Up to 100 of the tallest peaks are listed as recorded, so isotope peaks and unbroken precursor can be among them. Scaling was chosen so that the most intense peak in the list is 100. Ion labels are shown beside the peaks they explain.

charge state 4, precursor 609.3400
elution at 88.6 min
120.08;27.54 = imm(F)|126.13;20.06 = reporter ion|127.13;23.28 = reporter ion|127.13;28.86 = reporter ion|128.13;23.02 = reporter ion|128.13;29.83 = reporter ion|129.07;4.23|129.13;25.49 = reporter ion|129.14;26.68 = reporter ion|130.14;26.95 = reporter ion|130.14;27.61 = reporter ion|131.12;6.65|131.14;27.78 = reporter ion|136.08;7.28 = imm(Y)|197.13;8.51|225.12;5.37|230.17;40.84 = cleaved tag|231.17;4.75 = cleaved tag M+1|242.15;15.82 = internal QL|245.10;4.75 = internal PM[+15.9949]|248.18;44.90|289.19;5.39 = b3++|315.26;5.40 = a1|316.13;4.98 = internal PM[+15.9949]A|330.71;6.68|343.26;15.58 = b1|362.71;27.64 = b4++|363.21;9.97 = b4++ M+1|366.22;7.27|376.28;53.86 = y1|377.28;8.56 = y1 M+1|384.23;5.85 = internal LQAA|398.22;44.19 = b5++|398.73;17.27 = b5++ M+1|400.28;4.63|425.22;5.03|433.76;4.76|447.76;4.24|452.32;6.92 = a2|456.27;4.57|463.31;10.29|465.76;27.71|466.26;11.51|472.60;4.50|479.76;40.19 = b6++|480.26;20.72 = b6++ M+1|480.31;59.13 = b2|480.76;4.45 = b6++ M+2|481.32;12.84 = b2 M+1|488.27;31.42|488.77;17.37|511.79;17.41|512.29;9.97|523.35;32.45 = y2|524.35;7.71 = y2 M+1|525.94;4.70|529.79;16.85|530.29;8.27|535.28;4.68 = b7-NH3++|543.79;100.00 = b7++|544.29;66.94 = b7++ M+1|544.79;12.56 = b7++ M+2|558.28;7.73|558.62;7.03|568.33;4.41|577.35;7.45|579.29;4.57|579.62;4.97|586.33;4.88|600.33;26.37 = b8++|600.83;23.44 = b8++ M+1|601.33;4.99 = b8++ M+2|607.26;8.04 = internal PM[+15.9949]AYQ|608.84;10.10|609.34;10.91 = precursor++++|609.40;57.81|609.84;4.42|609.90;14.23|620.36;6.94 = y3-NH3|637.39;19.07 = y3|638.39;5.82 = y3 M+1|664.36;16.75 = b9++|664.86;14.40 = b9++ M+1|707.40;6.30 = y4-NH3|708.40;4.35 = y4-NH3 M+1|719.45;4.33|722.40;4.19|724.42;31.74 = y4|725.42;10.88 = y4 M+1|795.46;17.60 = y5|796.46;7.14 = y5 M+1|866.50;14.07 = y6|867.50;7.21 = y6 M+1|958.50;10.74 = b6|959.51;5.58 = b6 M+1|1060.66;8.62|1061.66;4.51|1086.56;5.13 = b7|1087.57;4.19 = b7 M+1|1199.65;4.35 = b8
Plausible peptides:
1) [+229.1629]-IHPM[+15.9949]AYQLQLQAASNFK[+229.1629]: 99%
Modified residues: a TMT 6/10/11-plex tag on the N-terminus, oxidation on M4 and a TMT 6/10/11-plex tag on K17
Elemental formula: C105[13C]8H178N26[15N]2O29S
Mass error: +2.7 ppm
Bond coverage: 15 of 16
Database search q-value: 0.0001

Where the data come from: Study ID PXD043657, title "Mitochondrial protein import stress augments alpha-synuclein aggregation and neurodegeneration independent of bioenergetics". The sample is from Mus musculus. Recorded for this sample: material: spinal cord, Triton X-100 insoluble fraction; extract: 0.5% Triton X-100 insoluble fraction. Digestion: trypsin. Spectra were acquired on Orbitrap Fusion Lumos.